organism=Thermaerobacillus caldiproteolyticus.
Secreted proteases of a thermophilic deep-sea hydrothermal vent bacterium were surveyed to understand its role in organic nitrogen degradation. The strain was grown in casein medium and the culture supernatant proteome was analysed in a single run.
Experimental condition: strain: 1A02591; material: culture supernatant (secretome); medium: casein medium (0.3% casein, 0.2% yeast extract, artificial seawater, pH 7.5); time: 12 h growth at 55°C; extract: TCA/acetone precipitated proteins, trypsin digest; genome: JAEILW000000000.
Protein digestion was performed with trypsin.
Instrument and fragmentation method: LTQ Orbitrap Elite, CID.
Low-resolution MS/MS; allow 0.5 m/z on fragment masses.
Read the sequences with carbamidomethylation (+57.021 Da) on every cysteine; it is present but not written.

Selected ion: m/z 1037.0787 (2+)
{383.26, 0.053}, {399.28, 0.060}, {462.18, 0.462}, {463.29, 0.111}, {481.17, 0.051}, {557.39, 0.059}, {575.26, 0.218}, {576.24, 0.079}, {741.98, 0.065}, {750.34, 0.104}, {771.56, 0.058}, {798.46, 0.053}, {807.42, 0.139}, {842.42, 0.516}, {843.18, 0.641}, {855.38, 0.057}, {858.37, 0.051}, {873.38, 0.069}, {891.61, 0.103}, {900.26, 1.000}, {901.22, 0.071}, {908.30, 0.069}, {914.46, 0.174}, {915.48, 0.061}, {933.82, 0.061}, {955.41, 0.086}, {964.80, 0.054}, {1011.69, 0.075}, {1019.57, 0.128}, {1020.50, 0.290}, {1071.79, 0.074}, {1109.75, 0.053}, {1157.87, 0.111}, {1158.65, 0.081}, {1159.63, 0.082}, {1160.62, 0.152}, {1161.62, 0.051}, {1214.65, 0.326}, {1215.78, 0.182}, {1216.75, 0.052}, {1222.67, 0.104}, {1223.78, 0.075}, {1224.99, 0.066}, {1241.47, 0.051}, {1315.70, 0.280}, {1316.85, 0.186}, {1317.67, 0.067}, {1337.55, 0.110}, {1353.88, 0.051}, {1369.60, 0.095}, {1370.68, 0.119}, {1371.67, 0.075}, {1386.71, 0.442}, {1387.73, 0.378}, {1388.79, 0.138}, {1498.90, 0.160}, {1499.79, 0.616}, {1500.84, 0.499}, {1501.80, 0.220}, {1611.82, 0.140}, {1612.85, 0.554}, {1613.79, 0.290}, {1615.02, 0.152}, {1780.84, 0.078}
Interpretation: FQNAIIATGSRPIELPAFK - secure
Theoretical neutral mass: 2072.1419 Da | Backbone bonds with an ion: 9 of 18 | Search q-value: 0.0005 | Organism: Thermaerobacillus caldiproteolyticus | Observed mass: 2072.143 Da
Matched peaks:
{383.26, 0.053} (unassigned), {399.28, 0.060} (unassigned), {462.18, 0.462} (y(4)), {463.29, 0.111} (y(4) 13C), {481.17, 0.051} (unassigned), {557.39, 0.059} (unassigned), {575.26, 0.218} (y(5)), {576.24, 0.079} (y(5) 13C), {741.98, 0.065} (unassigned), {750.34, 0.104} (y(14)²⁺ or b(14)²⁺), {771.56, 0.058} (unassigned), {798.46, 0.053} (unassigned), {807.42, 0.139} (y(15)²⁺), {842.42, 0.516} (b(8)-NH3 or y(16)²⁺), {843.18, 0.641} (unassigned), {855.38, 0.057} (unassigned), {858.37, 0.051} (unassigned), {873.38, 0.069} (unassigned), {891.61, 0.103} (unassigned), {900.26, 1.000} (unassigned), {901.22, 0.071} (unassigned), {908.30, 0.069} (unassigned), {914.46, 0.174} (y(8)), {915.48, 0.061} (y(8) 13C), {933.82, 0.061} (unassigned), {955.41, 0.086} (unassigned), {964.80, 0.054} (unassigned), {1011.69, 0.075} (unassigned), {1019.57, 0.128} (unassigned), {1020.50, 0.290} (unassigned), {1071.79, 0.074} (unassigned), {1109.75, 0.053} (unassigned), {1157.87, 0.111} (unassigned), {1158.65, 0.081} (unassigned), {1159.63, 0.082} (b(11)), {1160.62, 0.152} (unassigned), {1161.62, 0.051} (unassigned), {1214.65, 0.326} (y(11)), {1215.78, 0.182} (y(11) 13C), {1216.75, 0.052} (unassigned), {1222.67, 0.104} (unassigned), {1223.78, 0.075} (unassigned), {1224.99, 0.066} (unassigned), {1241.47, 0.051} (unassigned), {1315.70, 0.280} (y(12)), {1316.85, 0.186} (y(12) 13C), {1317.67, 0.067} (unassigned), {1337.55, 0.110} (unassigned), {1353.88, 0.051} (unassigned), {1369.60, 0.095} (b(13)), {1370.68, 0.119} (unassigned), {1371.67, 0.075} (unassigned), {1386.71, 0.442} (y(13)), {1387.73, 0.378} (y(13) 13C), {1388.79, 0.138} (unassigned), {1498.90, 0.160} (b(14)), {1499.79, 0.616} (y(14)), {1500.84, 0.499} (y(14) 13C), {1501.80, 0.220} (unassigned), {1611.82, 0.140} (b(15)), {1612.85, 0.554} (y(15)), {1613.79, 0.290} (y(15) 13C), {1615.02, 0.152} (unassigned), {1780.84, 0.078} (y(17)-NH3)